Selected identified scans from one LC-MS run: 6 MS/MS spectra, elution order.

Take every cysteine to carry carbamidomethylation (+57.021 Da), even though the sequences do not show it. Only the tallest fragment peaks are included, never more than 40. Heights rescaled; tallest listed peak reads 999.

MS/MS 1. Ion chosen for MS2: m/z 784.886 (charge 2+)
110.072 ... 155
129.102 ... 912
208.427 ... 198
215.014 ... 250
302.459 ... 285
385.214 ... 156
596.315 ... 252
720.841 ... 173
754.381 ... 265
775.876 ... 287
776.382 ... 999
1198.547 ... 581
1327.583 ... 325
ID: KIEGGAGSDASPNHTK
Chance of being right: 0.90
Modified residues: none | Bond coverage: 6 of 15
Annotated peaks:
imm. H: 110.07
y1-H2O: 129.10
y3: 385.21
y5: 596.32
y15 2+: 720.84
y7: 754.38
parent-H2O 2+: 775.88
parent-NH3 2+: 776.38
y13: 1198.55
y14: 1327.58

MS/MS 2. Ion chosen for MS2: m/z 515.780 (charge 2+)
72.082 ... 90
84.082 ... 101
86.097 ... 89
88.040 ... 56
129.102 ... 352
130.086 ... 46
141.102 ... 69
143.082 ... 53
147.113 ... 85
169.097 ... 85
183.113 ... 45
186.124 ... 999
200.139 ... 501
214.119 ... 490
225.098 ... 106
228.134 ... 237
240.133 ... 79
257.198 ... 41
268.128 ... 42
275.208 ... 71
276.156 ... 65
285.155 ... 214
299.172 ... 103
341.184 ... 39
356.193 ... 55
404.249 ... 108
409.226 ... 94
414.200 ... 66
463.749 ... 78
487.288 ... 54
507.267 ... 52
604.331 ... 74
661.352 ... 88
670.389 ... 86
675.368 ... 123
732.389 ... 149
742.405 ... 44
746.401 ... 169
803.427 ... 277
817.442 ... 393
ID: NVAAAAEKKE
Chance of being right: 0.99
Modified residues: none | Bond coverage: 6 of 9
Annotated peaks:
imm. V: 72.08
imm. K-NH3: 84.08
internal-AA: 143.08
a2: 186.12
b2: 214.12
internal-KK: 257.20
b3-NH3: 268.13
y2: 276.16
b3: 285.16
b4: 356.19
y3: 404.25
y8 2+: 409.23
parent-NH3 2+: 507.27
y5: 604.33
y6: 675.37
y7: 746.40
y8: 817.44
Probably co-isolated: NLAASSPDKK (2+), giving y1 147.11, b2 228.13, y2 275.21, b3 299.17, y4 487.29, y6 661.35, y7 732.39, y8 803.43

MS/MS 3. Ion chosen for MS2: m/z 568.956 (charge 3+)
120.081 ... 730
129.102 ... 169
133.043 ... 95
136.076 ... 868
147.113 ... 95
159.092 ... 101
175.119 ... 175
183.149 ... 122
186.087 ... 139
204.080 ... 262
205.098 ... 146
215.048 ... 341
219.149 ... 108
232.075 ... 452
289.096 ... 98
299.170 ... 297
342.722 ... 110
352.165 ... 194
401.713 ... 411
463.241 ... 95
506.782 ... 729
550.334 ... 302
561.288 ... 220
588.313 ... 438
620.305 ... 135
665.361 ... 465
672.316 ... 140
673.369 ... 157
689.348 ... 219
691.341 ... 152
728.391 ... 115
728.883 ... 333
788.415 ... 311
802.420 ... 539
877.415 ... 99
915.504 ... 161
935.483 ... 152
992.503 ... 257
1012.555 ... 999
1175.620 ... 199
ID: ACQGIYPLHDVYIR
Chance of being right: 0.99
Modified residues: only the fixed ones | Bond coverage: 9 of 13
Annotated peaks:
imm. C(cam): 133.04
imm. Y: 136.08
y1: 175.12
internal-QG: 186.09
a2: 204.08
b2: 232.08
internal-CQ: 289.10
internal-QGI: 299.17
y6 2+: 401.71
y8 2+: 506.78
y4: 550.33
y9 2+: 588.31
y5: 665.36
y11 2+: 673.37
y12-H2O 2+: 728.39
y12-NH3 2+: 728.88
y6: 802.42
y7: 915.50
y8: 1012.56
y9: 1175.62

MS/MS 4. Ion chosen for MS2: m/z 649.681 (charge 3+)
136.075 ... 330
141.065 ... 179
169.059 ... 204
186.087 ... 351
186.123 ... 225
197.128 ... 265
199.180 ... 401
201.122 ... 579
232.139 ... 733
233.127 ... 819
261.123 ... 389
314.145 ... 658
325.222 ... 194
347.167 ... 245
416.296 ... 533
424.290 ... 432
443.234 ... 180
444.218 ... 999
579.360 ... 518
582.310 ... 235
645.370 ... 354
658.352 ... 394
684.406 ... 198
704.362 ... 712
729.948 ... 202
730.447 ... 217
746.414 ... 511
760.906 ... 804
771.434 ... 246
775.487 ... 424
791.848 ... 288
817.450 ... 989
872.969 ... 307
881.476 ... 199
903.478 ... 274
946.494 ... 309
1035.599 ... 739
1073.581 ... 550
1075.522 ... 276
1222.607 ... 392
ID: ANQLLGKFEEATNDLRK
Chance of being right: 0.99
Modified residues: none | Bond coverage: 10 of 16
Annotated peaks:
b2-NH3: 169.06
b2: 186.09
b3: 314.15
y3: 416.30
y5: 645.37
y12 2+: 704.36
y6: 746.41
y13 2+: 760.91
y7: 817.45
y15-NH3 2+: 872.97
y15 2+: 881.48
y8: 946.49
y10: 1222.61

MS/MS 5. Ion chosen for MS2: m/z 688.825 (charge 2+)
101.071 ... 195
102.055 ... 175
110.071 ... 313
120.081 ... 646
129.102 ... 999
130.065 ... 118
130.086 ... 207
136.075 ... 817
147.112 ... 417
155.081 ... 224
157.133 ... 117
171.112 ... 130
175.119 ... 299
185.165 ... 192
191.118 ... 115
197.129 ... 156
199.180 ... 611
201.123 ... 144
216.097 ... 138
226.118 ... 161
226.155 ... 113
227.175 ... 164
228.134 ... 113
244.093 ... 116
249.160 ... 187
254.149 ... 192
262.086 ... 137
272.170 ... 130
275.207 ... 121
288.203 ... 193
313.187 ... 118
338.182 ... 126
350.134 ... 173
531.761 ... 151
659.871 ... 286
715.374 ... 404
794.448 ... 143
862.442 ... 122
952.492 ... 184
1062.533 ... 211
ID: M[Oxidation]NYSEAIEYLK
Chance of being right: 0.90
Modified residues: oxidation on M1 | Bond coverage: 3 of 10
Annotated peaks:
imm. E: 102.06
y1-H2O: 129.10
y1-NH3: 130.09
imm. Y: 136.08
y1: 147.11
b2: 262.09
y8: 952.49

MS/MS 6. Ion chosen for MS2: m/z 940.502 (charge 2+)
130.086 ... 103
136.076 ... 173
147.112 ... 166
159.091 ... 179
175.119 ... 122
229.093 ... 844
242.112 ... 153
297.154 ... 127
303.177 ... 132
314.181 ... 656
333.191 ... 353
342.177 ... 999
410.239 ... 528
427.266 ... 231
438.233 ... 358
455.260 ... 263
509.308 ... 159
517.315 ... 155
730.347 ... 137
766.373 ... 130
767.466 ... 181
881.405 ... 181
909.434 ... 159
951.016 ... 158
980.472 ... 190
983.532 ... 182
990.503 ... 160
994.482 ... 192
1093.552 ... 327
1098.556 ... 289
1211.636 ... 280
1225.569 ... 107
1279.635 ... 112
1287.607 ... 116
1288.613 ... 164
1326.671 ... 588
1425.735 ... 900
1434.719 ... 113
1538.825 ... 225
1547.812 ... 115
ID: GGNLIVDLDTDHLAIWK
Chance of being right: 0.99
Modified residues: none | Bond coverage: 11 of 16
Annotated peaks:
y1-NH3: 130.09
y1: 147.11
imm. W: 159.09
b3: 229.09
a4: 314.18
y2: 333.19
b4: 342.18
a5: 427.27
b5-NH3: 438.23
b5: 455.26
y4: 517.32
y8: 983.53
y9: 1098.56
y10: 1211.64
y11: 1326.67
y12: 1425.74
b14: 1434.72
y13: 1538.83
b15: 1547.81

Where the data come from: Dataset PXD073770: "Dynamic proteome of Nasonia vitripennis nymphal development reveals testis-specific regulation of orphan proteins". The sample was prepared from Nasonia vitripennis. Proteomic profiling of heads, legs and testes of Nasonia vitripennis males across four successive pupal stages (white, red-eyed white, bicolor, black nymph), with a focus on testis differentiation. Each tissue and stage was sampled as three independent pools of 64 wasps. The protein sample was treated with trypsin for digestion. The instrument in this experiment was Q Exactive HF.